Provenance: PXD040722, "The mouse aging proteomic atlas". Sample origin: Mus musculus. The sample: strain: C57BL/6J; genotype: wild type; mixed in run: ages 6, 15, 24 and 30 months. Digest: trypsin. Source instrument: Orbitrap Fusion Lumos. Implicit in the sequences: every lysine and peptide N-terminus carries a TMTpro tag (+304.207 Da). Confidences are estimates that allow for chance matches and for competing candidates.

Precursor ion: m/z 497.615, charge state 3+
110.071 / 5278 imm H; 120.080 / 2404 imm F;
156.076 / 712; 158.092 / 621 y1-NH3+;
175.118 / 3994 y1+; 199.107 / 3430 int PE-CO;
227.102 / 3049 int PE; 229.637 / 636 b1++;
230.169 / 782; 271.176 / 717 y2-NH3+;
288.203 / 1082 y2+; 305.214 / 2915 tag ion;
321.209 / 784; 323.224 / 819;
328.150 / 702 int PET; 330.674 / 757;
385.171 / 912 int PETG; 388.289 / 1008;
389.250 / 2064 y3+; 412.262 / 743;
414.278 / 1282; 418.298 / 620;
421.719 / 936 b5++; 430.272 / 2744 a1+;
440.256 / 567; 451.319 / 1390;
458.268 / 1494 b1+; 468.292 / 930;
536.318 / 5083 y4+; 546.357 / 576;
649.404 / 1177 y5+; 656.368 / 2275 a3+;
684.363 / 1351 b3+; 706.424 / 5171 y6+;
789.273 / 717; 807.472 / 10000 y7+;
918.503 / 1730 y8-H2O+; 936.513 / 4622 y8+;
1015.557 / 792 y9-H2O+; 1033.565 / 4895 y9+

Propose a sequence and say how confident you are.
H(ox)PETGLFTLR (90%)